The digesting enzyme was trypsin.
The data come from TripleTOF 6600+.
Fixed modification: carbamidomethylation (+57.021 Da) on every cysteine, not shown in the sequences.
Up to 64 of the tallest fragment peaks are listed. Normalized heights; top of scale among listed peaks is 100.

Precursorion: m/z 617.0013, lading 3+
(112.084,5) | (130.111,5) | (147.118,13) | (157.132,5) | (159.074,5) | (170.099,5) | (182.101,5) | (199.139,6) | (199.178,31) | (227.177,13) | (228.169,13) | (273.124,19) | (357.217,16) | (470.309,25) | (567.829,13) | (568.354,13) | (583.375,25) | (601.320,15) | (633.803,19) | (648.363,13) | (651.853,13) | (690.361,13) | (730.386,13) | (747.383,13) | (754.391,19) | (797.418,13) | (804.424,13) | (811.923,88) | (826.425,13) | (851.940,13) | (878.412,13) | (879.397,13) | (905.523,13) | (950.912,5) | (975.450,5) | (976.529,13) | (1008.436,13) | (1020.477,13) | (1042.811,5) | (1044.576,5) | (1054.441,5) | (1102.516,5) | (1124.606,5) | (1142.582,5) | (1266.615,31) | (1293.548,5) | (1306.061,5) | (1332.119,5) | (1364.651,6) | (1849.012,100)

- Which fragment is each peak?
  648.363	y6
878.412	y8 +DD
1266.615	y11 +PYK
633.803	y11^2+
690.361	y12^2+ +I
754.391	y13^2+ +K
811.923	y14^2+ +D
227.177	b2 +II
583.375	b5 +DKI
601.320	b10^2+
651.853	b11^2+ +T
851.940	b15^2+
199.178	a2
159.074	int(TG)

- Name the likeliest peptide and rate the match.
  IIDKIPYKDDTTGELK, 99%

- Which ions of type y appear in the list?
  y6, y8, y11, y12, y13 and y14.

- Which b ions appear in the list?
  b2, b5, b10, b11 and b15.

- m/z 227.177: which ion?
  Ion b2 is the peak at m/z 227.177: the first 2 residues (II), charge 1+.

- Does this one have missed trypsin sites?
  The enzyme failed to cut after K4 and K8, giving a count of 2.